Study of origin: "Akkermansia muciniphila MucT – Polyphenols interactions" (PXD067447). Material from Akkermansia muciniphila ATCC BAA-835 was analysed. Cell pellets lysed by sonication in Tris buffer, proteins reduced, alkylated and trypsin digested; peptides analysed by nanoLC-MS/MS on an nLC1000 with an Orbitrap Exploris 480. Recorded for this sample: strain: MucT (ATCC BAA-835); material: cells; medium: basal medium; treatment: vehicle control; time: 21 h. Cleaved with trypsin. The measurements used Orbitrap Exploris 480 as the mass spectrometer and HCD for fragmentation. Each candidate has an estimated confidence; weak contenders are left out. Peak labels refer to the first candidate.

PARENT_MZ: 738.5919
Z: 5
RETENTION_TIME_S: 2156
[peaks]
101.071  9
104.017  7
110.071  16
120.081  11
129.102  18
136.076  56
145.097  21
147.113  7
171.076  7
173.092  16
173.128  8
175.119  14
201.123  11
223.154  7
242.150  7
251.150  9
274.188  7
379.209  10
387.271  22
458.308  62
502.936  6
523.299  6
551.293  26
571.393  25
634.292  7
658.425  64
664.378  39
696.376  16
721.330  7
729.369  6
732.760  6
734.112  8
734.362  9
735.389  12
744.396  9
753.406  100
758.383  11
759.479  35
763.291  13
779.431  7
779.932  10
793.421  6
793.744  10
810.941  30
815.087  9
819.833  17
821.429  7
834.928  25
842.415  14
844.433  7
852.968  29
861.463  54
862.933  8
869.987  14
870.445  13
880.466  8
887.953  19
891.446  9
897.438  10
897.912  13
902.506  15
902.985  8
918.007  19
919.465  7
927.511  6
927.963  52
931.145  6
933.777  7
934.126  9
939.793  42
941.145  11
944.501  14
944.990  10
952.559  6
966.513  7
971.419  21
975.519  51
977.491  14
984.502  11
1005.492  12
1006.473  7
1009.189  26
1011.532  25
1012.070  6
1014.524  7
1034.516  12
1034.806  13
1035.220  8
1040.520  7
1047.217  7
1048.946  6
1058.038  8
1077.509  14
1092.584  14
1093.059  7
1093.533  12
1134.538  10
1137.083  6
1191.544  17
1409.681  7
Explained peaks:
- 175.119: y1 +R
- 274.188: y2 +V
- 387.271: y3 +L
- 458.308: y4 +A
- 571.393: y5 +L
- 658.425: y6 +S
- 759.479: y7 +T
- 810.941: y14^2
- 861.463: y15^2 +T
- 918.007: y16^2 +L
- 975.519: y17^2 +D
- 1009.189: y26^3
- 173.092: b2 +TA
- 551.293: b5 +IQH
- 664.378: b6 +I
- 696.376: b12^2
- 834.928: b14^2 +NY
- 870.445: b15^2 +A
- 927.963: b16^2 +D
- 984.502: b17^2 +L
- 939.793: b24^3
- 977.491: b25^3 +I
- 966.513: y17-H2O^2
- 145.097: a2
- 523.299: a5
- 173.128: internal-SL-CO
- 201.123: internal-SL
- 223.154: internal-HI-CO
- 242.150: internal-IQ
- 251.150: internal-HI
- 379.209: internal-IQH
- 101.071: imm. Q
- 110.071: imm. H
- 120.081: imm. F
- 136.076: imm. Y
Best candidate: TAIQHIPERTPFNYADLTDYREGQITSLALVR (99%)
Calculated monoisotopic mass: 3687.9009 Da
Precursor mass error: +6.0 ppm
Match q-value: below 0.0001
Taxon: Akkermansia muciniphila